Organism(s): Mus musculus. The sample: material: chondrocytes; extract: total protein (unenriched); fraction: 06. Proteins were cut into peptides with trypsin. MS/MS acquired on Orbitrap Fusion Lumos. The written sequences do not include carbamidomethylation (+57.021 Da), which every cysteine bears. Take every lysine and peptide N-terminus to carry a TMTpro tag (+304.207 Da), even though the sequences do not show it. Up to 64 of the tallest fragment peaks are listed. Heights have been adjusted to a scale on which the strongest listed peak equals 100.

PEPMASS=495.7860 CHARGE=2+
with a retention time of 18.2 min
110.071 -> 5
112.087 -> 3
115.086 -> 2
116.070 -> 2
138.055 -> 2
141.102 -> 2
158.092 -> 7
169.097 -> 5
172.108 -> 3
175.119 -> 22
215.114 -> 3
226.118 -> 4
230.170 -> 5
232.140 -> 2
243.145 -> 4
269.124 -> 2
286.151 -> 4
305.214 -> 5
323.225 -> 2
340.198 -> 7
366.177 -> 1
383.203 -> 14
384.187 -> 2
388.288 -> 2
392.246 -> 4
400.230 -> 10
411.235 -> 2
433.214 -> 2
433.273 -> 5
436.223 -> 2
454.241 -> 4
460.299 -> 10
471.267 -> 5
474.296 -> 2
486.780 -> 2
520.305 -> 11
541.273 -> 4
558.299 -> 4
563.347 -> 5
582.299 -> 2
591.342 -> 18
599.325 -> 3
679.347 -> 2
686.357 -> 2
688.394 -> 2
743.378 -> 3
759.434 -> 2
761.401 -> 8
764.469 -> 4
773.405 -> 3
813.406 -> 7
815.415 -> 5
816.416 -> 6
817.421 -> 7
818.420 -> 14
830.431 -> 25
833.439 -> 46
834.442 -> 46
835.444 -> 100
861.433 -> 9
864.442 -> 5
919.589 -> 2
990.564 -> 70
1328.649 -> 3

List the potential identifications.
- SQAPAGR - 99%

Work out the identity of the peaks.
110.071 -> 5 [unassigned]
112.087 -> 3 [imm R-NH3]
115.086 -> 2 [unassigned]
116.070 -> 2 [unassigned]
138.055 -> 2 [unassigned]
141.102 -> 2 [unassigned]
158.092 -> 7 [y(1)-NH3]
169.097 -> 5 [unassigned]
172.108 -> 3 [unassigned]
175.119 -> 22 [y(1)]
215.114 -> 3 [y(2)-NH3]
226.118 -> 4 [int(PAG)]
230.170 -> 5 [unassigned]
232.140 -> 2 [y(2)]
243.145 -> 4 [unassigned]
269.124 -> 2 [unassigned]
286.151 -> 4 [y(3)-NH3]
305.214 -> 5 [cleaved tag]
323.225 -> 2 [unassigned]
340.198 -> 7 [unassigned]
366.177 -> 1 [unassigned]
383.203 -> 14 [y(4)-NH3]
384.187 -> 2 [unassigned]
388.288 -> 2 [unassigned]
392.246 -> 4 [b(1)]
400.230 -> 10 [y(4)]
411.235 -> 2 [unassigned]
433.214 -> 2 [unassigned]
433.273 -> 5 [unassigned]
436.223 -> 2 [unassigned]
454.241 -> 4 [y(5)-NH3]
460.299 -> 10 [unassigned]
471.267 -> 5 [y(5)]
474.296 -> 2 [unassigned]
486.780 -> 2 [precursor-H2O^2]
520.305 -> 11 [b(2)]
541.273 -> 4 [unassigned]
558.299 -> 4 [unassigned]
563.347 -> 5 [a(3)]
582.299 -> 2 [y(6)-NH3]
591.342 -> 18 [b(3)]
599.325 -> 3 [y(6)]
679.347 -> 2 [unassigned]
686.357 -> 2 [unassigned]
688.394 -> 2 [b(4)]
743.378 -> 3 [unassigned]
759.434 -> 2 [b(5)]
761.401 -> 8 [unassigned]
764.469 -> 4 [unassigned]
773.405 -> 3 [unassigned]
813.406 -> 7 [unassigned]
815.415 -> 5 [unassigned]
816.416 -> 6 [unassigned]
817.421 -> 7 [unassigned]
818.420 -> 14 [unassigned]
830.431 -> 25 [unassigned]
833.439 -> 46 [unassigned]
834.442 -> 46 [unassigned]
835.444 -> 100 [unassigned]
861.433 -> 9 [unassigned]
864.442 -> 5 [unassigned]
919.589 -> 2 [unassigned]
990.564 -> 70 [precursor]
1328.649 -> 3 [unassigned]

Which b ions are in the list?
b1, b2, b3, b4 and b5.

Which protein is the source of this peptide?
FK506-binding protein 15 (Fkbp15, Q6P9Q6), residues 868 to 874 (not unique: other genes encoding it, 1).

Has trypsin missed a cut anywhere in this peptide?
None.